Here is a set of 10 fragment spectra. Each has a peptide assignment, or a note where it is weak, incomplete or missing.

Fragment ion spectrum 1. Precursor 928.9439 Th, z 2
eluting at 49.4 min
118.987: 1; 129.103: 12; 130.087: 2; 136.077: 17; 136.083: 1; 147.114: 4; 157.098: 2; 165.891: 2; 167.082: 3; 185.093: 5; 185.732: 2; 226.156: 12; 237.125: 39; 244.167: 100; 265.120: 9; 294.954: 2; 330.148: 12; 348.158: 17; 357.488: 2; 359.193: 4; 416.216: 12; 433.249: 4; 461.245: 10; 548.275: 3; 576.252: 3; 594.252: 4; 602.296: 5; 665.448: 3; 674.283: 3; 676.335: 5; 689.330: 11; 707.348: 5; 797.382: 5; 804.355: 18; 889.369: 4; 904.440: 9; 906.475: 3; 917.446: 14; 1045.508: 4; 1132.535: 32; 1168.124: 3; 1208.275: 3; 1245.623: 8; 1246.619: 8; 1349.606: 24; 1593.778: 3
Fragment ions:
147.11 y1 +K
244.17 y2 +P
359.19 y3 +D
416.22 y4 +G
602.30 y5 +W
689.33 y6 +S
804.36 y7 +D
917.45 y8 +L
1045.51 y9 +Q
1132.54 y10 +S
1245.62 y11 +L
265.12 b2 +TY
129.10 y1-H2O
130.09 y1-NH3
226.16 y2-H2O
594.25 b5-H2O
707.35 b6-H2O
237.13 a2
157.10 int(PS-CO)
167.08 int(PS-H2O)
185.09 int(PS)
330.15 int(YPS-H2O)
348.16 int(YPS)
461.25 int(PSYL)
548.28 int(PSYLS)
676.34 int(PSYLSQ)
136.08 Y immonium
1246.62 y11 iso1
Match: TYPSYLSQLDSWGDPK
How sure: 99%
PTMs: none

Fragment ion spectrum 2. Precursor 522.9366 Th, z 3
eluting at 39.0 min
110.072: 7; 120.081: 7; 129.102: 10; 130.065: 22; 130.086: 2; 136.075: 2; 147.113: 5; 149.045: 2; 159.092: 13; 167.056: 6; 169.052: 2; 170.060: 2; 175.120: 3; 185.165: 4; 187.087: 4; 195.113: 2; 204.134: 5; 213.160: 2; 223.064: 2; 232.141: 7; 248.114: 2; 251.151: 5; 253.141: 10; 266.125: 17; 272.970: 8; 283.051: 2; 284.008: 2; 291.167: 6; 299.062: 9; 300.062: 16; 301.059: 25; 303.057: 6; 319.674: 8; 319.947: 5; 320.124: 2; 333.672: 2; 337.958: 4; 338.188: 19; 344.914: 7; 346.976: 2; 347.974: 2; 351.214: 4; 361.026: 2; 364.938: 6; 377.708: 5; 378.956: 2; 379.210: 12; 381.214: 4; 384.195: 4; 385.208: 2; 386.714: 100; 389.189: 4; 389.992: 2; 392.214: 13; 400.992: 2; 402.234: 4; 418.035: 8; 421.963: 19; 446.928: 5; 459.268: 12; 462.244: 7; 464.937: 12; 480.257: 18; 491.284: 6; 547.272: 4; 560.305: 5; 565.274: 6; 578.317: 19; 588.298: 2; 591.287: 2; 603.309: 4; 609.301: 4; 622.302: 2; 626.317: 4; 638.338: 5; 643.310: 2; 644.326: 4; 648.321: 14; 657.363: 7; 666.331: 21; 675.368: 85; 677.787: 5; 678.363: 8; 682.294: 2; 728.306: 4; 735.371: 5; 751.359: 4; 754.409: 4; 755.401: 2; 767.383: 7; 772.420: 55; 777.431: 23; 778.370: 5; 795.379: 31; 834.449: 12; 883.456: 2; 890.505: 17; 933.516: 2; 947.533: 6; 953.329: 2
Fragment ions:
147.11 y1 +K
204.13 y2 +G
291.17 y3 +S
392.21 y4 +T
491.28 y5 +V
578.32 y6 +S
675.37 y7 +P
338.19 y7++
772.42 y8 +P
386.71 y8++
266.13 b3 +GAH
379.21 b4 +L
480.26 b5 +T
666.33 b6 +W
333.67 b6++
795.38 b7 +E
588.30 b11++
129.10 y1-H2O
130.09 y1-NH3
560.31 y6-H2O
657.36 y7-H2O
754.41 y8-H2O
377.71 y8-H2O++
883.46 y9-H2O
248.11 b3-H2O
462.24 b5-H2O
648.32 b6-H2O
389.19 b7-H2O++
351.21 a4
638.34 a6
767.38 a7
195.11 int(PP)
251.15 int(HL)
381.21 int(PPSV)
385.21 int(PSVT)
110.07 H immonium
159.09 W immonium
Match: GAHLTWEPPSVTSGK
How sure: 99%
PTMs: none

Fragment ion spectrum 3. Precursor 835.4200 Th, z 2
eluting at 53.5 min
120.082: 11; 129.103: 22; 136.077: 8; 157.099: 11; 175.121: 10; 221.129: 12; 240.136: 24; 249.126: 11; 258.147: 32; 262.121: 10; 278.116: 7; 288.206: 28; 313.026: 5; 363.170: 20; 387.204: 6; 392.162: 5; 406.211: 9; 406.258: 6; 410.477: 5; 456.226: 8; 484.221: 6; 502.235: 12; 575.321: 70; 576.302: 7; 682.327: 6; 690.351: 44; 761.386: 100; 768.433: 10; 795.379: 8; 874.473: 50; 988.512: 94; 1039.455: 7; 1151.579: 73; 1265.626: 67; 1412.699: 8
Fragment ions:
175.12 y1 +R
288.21 y2 +L
575.32 y5 +GTE
690.35 y6 +D
761.39 y7 +A
874.47 y8 +L
988.51 y9 +N
1151.58 y10 +Y
1265.63 y11 +N
1412.70 y12 +F
157.10 b2 +GV
258.15 b3 +T
682.33 b6 +FNY
240.14 b3-H2O
387.20 b4-H2O
502.24 b5-NH3
129.10 a2
221.13 int(TF-CO)
249.13 int(TF)
262.12 int(FN)
278.12 int(NY)
363.17 int(TFN)
392.16 int(NYN)
120.08 F immonium
136.08 Y immonium
Match: GVTFNYNLADGTELR
How sure: 99%
PTMs: none

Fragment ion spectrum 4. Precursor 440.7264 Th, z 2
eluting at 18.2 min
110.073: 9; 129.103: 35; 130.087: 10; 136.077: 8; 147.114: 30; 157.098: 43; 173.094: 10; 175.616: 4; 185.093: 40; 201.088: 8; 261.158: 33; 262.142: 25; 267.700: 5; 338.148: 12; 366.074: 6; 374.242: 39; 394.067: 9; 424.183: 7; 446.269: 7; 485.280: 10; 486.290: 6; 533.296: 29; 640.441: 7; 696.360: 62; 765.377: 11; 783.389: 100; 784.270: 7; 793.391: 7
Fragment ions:
147.11 y1 +K
262.14 y2 +D
446.27 y4 +AL
533.30 y5 +S
696.36 y6 +Y
783.39 y7 +S
185.09 b2 +PS
129.10 y1-H2O
130.09 y1-NH3
765.38 y7-H2O
157.10 a2
136.08 Y immonium
Match: PSYSALDK
How sure: 99%
PTMs: none

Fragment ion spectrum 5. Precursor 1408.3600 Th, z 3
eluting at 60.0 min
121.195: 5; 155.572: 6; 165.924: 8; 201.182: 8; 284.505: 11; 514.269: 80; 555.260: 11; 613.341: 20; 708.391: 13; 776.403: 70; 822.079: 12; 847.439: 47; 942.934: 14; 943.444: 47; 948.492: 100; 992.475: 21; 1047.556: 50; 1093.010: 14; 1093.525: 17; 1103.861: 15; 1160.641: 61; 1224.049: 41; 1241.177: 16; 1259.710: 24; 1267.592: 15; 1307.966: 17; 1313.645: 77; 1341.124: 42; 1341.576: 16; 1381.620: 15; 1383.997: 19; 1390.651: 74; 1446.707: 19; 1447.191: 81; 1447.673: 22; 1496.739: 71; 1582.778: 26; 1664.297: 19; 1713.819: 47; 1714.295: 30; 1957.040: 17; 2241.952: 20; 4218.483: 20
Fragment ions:
514.27 y5
613.34 y6 +V
776.40 y7 +Y
847.44 y8 +A
948.49 y9 +T
1047.56 y10 +V
1160.64 y11 +L
1259.71 y12 +V
1313.65 y36+++
Match: [Carbamyl]-LKVSYGIGDEEHDQEGRVIVAEFDSFVLVTAYVPNAGR
How sure: 60%

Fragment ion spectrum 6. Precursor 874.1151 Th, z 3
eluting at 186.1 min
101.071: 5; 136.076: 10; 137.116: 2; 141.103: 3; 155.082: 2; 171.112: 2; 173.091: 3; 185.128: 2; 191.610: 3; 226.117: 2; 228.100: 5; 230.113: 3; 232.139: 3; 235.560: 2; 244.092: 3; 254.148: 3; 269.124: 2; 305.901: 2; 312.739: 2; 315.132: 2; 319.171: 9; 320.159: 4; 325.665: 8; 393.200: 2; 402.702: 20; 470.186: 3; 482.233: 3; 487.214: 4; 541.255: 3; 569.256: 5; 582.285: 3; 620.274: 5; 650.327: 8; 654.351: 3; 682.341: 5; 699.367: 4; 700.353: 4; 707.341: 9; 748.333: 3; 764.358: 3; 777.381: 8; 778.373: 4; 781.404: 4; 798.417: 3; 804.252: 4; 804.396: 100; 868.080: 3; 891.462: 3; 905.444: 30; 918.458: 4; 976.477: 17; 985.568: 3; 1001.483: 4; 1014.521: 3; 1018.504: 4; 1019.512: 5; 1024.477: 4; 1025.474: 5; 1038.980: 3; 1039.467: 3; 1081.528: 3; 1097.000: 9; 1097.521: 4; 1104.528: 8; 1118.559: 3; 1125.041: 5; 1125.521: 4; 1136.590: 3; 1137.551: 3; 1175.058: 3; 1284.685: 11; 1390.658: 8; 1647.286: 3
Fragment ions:
232.14 y2 +GR
319.17 y3 +S
482.23 y4 +Y
650.33 y6 +PA
325.67 y6++
707.34 y7 +G
804.40 y8 +P
402.70 y8++
905.44 y9 +T
976.48 y10 +A
1104.53 y11 +Q
1390.66 y14 +GTQ
699.37 b7
1018.50 b10 +VGY
569.26 b6-NH3
682.34 b7-NH3
781.40 b8-NH3
1001.48 b10-NH3
155.08 int(PG)
171.11 int(IG)
173.09 int(AT)
226.12 int(GPA)
230.11 int(TQ)
320.16 int(VGY)
101.07 Q immonium
136.08 Y immonium
1019.51 b10 iso1
Match: VDGNSLIVGYVIGTQQATPGPAYSGR
How sure: 90%
PTMs: none

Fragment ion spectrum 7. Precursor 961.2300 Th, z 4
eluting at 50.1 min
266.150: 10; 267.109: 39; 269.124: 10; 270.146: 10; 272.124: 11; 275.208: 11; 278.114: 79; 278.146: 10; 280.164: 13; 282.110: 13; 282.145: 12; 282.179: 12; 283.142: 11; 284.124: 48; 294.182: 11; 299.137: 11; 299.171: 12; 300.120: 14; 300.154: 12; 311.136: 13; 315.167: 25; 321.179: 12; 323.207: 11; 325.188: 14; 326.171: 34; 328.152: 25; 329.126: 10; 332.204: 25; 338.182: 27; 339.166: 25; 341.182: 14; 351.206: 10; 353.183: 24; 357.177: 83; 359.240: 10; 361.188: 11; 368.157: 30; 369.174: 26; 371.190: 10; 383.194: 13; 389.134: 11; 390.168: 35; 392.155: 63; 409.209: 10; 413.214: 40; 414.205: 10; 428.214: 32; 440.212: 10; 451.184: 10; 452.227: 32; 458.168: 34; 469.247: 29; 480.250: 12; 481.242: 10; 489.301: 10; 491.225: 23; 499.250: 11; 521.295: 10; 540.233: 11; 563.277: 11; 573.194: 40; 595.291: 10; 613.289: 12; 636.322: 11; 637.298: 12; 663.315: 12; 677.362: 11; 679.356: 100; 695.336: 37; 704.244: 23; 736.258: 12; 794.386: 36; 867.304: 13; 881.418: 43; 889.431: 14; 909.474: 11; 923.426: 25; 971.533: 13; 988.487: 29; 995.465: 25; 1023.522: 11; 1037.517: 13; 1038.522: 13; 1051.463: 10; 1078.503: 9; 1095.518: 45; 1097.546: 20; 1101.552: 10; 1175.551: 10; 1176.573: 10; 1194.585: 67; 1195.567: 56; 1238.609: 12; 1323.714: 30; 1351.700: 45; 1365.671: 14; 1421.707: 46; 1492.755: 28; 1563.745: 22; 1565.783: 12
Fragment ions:
338.18 y2 +YR
452.23 y3 +N
679.36 y5 +LN
794.39 y6 +D
923.43 y7 +E
1095.52 y9 +TA
1194.59 y10 +V
1421.71 y13 +GGI
1492.76 y14 +A
300.15 b3 +IEG
371.19 b4 +A
499.25 b5 +Q
995.47 b9
1176.57 y10-H2O
282.15 b3-H2O
353.18 b4-H2O
481.24 b5-H2O
1365.67 b27-NH3++
299.17 int(AGGI)
357.18 int(DIQ)
428.21 int(DIQA)
Match: IEGAQAFYN[Deamidated]GSLMAQIVKDIQAAGGIVTAEDLNNYR
How sure: 75%
Also possible: IEGAQAFYNGSLMAQ[Deamidated]IVKDIQAAGGIVTAEDLNNYR (5%); IEGAQAFYNGSLMAQIVKDIQAAGGIVTAEDLNNYR picked at isotope +1 (5%); IEGAQAFYNGSLMAQIVKDIQ[Deamidated]AAGGIVTAEDLNNYR (5%)

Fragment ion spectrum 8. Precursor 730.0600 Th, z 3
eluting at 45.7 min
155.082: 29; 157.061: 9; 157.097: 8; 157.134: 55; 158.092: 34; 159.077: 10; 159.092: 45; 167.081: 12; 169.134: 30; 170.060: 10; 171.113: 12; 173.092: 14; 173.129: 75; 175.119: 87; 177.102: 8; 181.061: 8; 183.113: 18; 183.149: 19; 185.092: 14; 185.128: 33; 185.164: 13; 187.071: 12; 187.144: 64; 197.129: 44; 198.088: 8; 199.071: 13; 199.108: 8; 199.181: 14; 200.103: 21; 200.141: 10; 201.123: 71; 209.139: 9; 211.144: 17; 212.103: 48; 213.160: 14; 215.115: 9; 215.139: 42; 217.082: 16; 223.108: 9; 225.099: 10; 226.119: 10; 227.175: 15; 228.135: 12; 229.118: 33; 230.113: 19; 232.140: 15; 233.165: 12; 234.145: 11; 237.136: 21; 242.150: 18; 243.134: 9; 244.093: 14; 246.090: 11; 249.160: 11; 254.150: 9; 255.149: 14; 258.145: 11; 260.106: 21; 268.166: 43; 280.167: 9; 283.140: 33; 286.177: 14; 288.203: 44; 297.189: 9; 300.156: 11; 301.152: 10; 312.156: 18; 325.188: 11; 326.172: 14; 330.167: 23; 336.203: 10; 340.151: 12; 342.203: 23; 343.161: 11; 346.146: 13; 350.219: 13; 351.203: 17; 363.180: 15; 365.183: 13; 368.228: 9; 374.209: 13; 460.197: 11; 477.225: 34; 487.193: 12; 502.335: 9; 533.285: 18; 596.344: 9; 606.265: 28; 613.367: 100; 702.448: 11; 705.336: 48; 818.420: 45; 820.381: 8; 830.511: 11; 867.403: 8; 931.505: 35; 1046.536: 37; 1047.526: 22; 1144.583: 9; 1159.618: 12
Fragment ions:
175.12 y1 +R
232.14 y2 +G
363.18 y3 +M
477.23 y4 +N
606.27 y5 +E
705.34 y6 +V
818.42 y7 +L
931.51 y8 +L
1046.54 y9 +D
1159.62 y10 +L
215.14 b2 +TL
330.17 b3 +N[Deamidated]
158.09 y1-NH3
215.12 y2-NH3
460.20 y4-NH3
197.13 b2-H2O
312.16 b3-H2O
187.14 a2
200.10 int(AGA)
212.10 int(GAT-H2O)
230.11 int(GAT)
268.17 int(ATL-H2O)
286.18 int(ATL)
301.15 int(AGAT)
342.20 int(LN[Deamidated]I)
343.16 int(VEN)
Match: TLN[Deamidated]ITGKAGATLDLLVENMGR
How sure: 99%
PTMs: deamidation on N3

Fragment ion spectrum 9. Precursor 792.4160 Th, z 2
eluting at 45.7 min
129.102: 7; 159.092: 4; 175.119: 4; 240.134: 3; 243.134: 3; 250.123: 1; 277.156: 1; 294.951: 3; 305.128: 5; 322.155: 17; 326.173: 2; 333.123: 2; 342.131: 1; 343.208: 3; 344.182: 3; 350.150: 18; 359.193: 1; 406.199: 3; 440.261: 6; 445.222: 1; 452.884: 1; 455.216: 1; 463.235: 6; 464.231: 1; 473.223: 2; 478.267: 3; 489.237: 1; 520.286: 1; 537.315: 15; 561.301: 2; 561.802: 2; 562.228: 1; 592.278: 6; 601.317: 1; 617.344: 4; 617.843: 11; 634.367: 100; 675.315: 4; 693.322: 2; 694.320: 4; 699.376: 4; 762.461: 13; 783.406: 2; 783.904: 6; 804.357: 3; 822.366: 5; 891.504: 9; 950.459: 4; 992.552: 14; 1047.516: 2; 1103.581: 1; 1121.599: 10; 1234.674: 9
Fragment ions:
175.12 y1 +R
343.21 y3 +PA
440.26 y4 +P
537.32 y5 +P
634.37 y6 +P
762.46 y7 +K
891.50 y8 +E
992.55 y9 +T
1121.60 y10 +E
561.30 y10++
1234.67 y11 +L
617.84 y11++
699.38 y12++ +Y
350.15 b2 +WY
463.24 b3 +L
592.28 b4 +E
693.32 b5 +T
822.37 b6 +E
950.46 b7 +K
1047.52 b8 +P
520.29 y5-NH3
617.34 y6-NH3
1103.58 y10-H2O
445.22 b3-H2O
675.32 b5-H2O
804.36 b6-H2O
322.16 a2
783.41 parent-H2O++
783.90 parent-NH3++
243.13 int(LE)
277.16 int(YL)
326.17 int(LET-H2O)
344.18 int(LET)
359.19 int(TEK)
406.20 int(YLE)
473.22 int(LETE)
159.09 W immonium
561.80 y10++ iso1
Match: WYLETEKPPPPAR
How sure: 99%
PTMs: none

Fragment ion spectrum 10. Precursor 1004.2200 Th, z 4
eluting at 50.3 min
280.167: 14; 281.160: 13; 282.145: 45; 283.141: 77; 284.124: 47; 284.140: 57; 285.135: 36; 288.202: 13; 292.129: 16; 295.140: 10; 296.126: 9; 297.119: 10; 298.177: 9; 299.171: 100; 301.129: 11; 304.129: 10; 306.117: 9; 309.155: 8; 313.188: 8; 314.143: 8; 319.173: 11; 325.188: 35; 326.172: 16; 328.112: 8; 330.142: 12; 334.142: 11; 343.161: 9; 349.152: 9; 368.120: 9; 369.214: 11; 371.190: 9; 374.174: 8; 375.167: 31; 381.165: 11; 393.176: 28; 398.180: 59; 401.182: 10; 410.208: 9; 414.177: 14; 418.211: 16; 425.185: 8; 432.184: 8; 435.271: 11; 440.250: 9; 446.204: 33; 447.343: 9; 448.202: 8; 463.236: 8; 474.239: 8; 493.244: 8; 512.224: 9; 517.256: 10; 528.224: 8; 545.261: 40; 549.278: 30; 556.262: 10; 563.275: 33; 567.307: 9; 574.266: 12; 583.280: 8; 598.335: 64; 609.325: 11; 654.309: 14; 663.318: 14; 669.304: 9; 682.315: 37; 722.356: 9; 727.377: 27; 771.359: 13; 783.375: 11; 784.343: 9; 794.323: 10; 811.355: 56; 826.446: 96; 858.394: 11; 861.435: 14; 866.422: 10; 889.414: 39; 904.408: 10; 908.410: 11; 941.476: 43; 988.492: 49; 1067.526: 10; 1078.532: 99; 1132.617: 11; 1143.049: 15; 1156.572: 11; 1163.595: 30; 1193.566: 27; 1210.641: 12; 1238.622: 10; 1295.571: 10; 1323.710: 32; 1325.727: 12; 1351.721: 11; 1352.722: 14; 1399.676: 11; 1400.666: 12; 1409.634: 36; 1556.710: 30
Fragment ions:
288.20 y2 +LR
435.27 y3 +F
598.34 y4 +Y
727.38 y5 +E
826.45 y6 +V
941.48 y7 +D
1078.53 y8 +H
1193.57 y9 +D
1409.63 y11 +SE
1556.71 y12 +F
299.17 b3 +NAI
281.16 b3-H2O
282.15 b3-NH3
410.21 b4-NH3
283.14 int(PGQ)
313.19 int(AIQ)
349.15 int(GQY)
368.12 int(DHD)
375.17 int(QTY-H2O)
393.18 int(QTY)
398.18 int(PWN)
414.18 int(FHE)
446.20 int(PGQY)
448.20 int(WNF)
528.22 int(NFHE)
574.27 int(PGQYQ)
682.32 int(PWNFH)
811.36 int(PWNFHE)
Match: NAIQTYVPWNFHEPWPGQYQFSEDHDVEYFLR picked at isotope +1
How sure: 80%

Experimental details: The sample was obtained from Homo sapiens. Acquired with HCD fragmentation.